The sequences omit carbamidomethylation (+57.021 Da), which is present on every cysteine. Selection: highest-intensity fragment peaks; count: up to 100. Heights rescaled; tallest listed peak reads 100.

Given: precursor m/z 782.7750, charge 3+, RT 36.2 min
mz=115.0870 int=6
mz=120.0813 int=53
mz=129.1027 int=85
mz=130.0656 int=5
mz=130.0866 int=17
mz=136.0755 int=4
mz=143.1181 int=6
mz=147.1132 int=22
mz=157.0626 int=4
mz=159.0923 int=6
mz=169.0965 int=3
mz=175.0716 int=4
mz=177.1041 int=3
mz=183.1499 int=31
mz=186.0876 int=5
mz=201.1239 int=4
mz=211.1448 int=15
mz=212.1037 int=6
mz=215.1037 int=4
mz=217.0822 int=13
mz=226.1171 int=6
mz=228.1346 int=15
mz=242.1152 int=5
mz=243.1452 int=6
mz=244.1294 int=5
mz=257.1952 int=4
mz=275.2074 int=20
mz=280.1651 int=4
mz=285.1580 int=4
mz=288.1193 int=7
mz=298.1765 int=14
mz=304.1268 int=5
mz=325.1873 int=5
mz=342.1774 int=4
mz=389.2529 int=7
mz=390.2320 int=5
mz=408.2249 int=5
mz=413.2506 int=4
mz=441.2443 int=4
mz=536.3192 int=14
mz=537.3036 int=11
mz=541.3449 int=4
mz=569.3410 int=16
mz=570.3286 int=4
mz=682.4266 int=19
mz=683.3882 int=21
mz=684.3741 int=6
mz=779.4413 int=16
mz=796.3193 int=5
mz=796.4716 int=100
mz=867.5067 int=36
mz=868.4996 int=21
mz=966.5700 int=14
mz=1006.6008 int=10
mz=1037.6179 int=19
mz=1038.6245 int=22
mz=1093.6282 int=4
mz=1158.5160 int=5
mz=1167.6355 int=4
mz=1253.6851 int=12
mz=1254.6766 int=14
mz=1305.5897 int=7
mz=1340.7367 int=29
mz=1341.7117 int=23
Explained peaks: b8+ = 796.4716; y1-H2O+ = 129.1027; immonium F = 120.0813; y7+ = 867.5067; y12+ = 1340.7367; y1+ = 147.1132; y9+ iso1 = 1038.6245; y5+ = 683.3882; y2+ = 275.2074; b7+ = 682.4266; y9+ = 1037.6179; y1-NH3+ = 130.0866; b6+ = 569.3410; b8-NH3+ = 779.4413; int. IN = 228.1346; b2-NH3+ = 211.1448; int. PLS = 298.1765; y4+ = 536.3192; y8+ = 966.5700; int. SE = 217.0822; y11+ = 1253.6851; b10+ = 1006.6008; y3+ = 389.2529; int. SEA = 288.1193; int. NP = 212.1037; int. NK = 243.1452; int. INP = 325.1873; int. GQ = 186.0876; y6-NH3++ = 390.2320; int. LFF = 408.2249; int. VGQG = 342.1774; b11+ = 1093.6282; a6+ = 541.3449; b4+ = 413.2506; int. SS-H2O = 157.0626; a3+ = 257.1952; int. LS = 201.1239; int. VGQ = 285.1580; int. PLS-H2O = 280.1651; int. SS = 175.0716
Interpretation: KVGQGVINPLSSEAVALFFNKK (99%)
Mass error: -3.2 ppm | Cleavages seen: 14 of 21 | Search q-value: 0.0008 | Neutral mass: 2345.303 Da | Order not fixed by the main ion series: K1-Q4, G5-V6, P9-L10, S12-E13, A16-L17

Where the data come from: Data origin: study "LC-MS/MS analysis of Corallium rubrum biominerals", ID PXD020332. The material is from Corallium rubrum. Sample conditions: material: sclerites; extract: insoluble organic matrix (acetic acid insoluble); setting: aquarium-cultured colonies, 18 °C seawater. Cleaved with trypsin. Acquired on Q Exactive HF.